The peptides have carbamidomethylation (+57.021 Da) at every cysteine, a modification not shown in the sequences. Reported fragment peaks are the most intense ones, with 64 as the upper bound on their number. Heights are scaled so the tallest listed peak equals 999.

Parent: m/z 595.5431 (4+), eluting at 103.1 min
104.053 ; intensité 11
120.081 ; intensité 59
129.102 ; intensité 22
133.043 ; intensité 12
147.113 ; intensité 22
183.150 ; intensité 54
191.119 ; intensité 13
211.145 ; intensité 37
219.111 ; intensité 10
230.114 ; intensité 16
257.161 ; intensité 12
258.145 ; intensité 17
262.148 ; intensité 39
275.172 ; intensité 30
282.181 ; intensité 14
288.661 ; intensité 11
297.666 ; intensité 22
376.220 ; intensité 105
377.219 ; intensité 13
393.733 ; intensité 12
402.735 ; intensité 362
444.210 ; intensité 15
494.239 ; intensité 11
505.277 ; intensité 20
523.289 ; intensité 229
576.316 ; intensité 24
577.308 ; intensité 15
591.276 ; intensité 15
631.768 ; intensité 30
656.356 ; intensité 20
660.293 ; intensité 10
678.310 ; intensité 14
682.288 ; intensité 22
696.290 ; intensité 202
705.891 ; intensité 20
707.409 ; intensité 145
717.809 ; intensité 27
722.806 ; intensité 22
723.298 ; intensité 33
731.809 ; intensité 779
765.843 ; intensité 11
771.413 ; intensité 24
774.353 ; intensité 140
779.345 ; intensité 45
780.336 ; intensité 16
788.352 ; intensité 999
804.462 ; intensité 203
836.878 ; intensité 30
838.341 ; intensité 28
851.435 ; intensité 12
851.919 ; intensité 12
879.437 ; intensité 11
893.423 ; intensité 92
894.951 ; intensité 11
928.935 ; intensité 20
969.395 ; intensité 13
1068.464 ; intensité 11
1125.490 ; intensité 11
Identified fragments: 147.11 = y1 +K, 275.17 = y2 +Q, 376.22 = y3 +T, 523.29 = y4 +F, 262.15 = y4++, 297.67 = y5++ +A, 707.41 = y6 +L, 804.46 = y7 +P, 402.74 = y7++, 656.36 = y12++, 705.89 = y13++ +V, 771.41 = y14++ +M, 851.44 = y15++ +C, 894.95 = y16++ +S, 444.21 = b4, 591.28 = b5 +F, 678.31 = b6 +S, 838.34 = b7 +C, 631.77 = b11++, 696.29 = b12++ +E, 731.81 = b13++ +A, 788.35 = b14++ +L, 836.88 = b15++ +P, 893.42 = b16++ +L, 928.94 = b17++ +A, 129.10 = y1-H2O, 257.16 = y2-H2O, 258.15 = y2-NH3, 505.28 = y4-H2O, 576.32 = y5-H2O, 288.66 = y5-H2O++, 393.73 = y7-H2O++, 722.81 = b13-H2O++, 723.30 = b13-NH3++, 779.35 = b14-H2O++, 183.15 = int(LP-CO), 211.15 = int(LP), 230.11 = int(TQ), 282.18 = int(ALP), 104.05 = imm M, 120.08 = imm F, 133.04 = imm C(cam)
Possible sequences:
  [Acetyl]-KGDTFSCMVGHEALPLAFTQK, near certain
Elemental formula: C105H163N27O32S2 | Monoisotopic mass: 2378.1399 Da | Bonds covered: 16 of 20 | Protein match: Immunoglobulin heavy constant alpha 1 (IGHA1, P01876) | Protein's organism: Homo sapiens | Observed mass: 2378.143 Da | Residues whose order the peaks leave open: K1-T4, G10-H11

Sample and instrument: The sample originates from Homo sapiens. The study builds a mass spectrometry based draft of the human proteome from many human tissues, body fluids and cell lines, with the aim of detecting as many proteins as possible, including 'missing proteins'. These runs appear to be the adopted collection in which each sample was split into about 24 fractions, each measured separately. Proteins were proteolysed with trypsin. The peptide ions were fragmented by HCD.